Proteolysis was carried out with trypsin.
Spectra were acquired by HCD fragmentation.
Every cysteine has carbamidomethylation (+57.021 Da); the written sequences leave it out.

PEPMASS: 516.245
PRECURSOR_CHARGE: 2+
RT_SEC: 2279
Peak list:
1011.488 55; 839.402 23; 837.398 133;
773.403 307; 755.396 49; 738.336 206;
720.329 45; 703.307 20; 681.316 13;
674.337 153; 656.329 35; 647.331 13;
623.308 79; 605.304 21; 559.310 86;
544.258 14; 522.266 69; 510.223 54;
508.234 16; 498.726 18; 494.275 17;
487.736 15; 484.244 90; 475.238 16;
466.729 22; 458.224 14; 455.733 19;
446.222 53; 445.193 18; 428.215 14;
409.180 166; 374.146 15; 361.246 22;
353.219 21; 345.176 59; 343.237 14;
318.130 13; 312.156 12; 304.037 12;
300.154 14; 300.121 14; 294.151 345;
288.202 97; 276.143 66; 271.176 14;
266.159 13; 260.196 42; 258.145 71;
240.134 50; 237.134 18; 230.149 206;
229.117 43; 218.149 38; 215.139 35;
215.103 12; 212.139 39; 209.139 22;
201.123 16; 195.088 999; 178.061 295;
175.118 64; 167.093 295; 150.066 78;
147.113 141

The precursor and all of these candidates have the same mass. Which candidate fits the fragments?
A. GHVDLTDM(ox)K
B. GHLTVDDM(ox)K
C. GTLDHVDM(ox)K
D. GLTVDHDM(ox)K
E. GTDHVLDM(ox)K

A
For the b and y ions, the match counts are 11 for A, 9 for B, 8 for C, 7 for D and 9 for E.

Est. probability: 0.99
Fragment ions: 147.113 = y1, 167.093 = a2, 195.088 = b2, 201.123 = internal DL-CO, 209.139 = internal HV-CO, 215.103 = internal VD, 215.139 = internal LT, 229.117 = internal DL, 230.149 = y2-CH4SO, 237.134 = internal HV, 266.159 = a3, 276.143 = b3-H2O, 294.151 = b3, 312.156 = b6++, 345.176 = y3-CH4SO, 409.180 = b4, 445.193 = internal DLTD, 446.222 = y4-CH4SO, 455.733 = y8-CH4SO++, 484.244 = prec-CH4SO++, 487.736 = y8++, 510.223 = y4, 522.266 = b5, 605.304 = b6-H2O, 623.308 = b6, 674.337 = y6-CH4SO, 720.329 = b7-H2O, 738.336 = b7, 773.403 = y7-CH4SO, 837.398 = y7